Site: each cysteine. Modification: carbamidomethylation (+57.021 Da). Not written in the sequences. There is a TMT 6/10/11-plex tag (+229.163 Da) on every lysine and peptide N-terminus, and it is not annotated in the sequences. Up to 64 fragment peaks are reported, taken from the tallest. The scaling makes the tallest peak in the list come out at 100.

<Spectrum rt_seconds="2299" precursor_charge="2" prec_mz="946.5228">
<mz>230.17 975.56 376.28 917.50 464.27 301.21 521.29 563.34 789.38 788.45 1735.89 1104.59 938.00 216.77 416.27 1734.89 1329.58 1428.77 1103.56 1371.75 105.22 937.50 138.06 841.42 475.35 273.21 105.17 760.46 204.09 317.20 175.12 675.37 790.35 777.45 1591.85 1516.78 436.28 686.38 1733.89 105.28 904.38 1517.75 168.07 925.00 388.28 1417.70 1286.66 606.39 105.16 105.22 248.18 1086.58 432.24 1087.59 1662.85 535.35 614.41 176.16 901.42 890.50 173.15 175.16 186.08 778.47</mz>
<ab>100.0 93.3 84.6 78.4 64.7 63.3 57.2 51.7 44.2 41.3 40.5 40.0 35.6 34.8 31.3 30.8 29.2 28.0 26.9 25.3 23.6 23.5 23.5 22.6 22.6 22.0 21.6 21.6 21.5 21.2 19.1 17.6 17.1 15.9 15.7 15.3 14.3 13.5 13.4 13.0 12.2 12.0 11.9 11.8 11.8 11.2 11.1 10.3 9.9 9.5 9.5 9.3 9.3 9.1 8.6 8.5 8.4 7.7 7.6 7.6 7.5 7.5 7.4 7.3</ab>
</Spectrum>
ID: AYGPGIEPTGNMVK (confidence 99%)
Elemental formula: C79[13C]8H140N18[15N]2O24S; Bonds covered: 10 of 13; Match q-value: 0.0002; Protein's organism: Rattus norvegicus; Neutral mass: 1891.031 Da; Residues the ladder does not order: P4-G5, P8-T9, G10-N11
Peak identities:
230.17 cleaved tag
975.56 y7
376.28 y1
917.50 b7
464.27 b2
301.21 b1
521.29 b3
788.45 b6
1104.59 y8
938.00 parent-NH3++
1428.77 y12
1371.75 y11
937.50 parent-H2O++
475.35 y2
273.21 a1
760.46 a6
675.37 b5
777.45 y5
1591.85 y13
1516.78 b13
436.28 a2
686.38 y11++
1417.70 b12
1286.66 b11
606.39 y3
1086.58 y8-H2O

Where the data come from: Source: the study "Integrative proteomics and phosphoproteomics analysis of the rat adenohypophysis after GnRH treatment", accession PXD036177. The sample originates from Rattus norvegicus. Sample details: material: adenohypophysis; multiplexed conditions: negative control and GnRH (gonadorelin) treated. The peptides come from proteins digested with trypsin. Acquired on Q Exactive HF with HCD.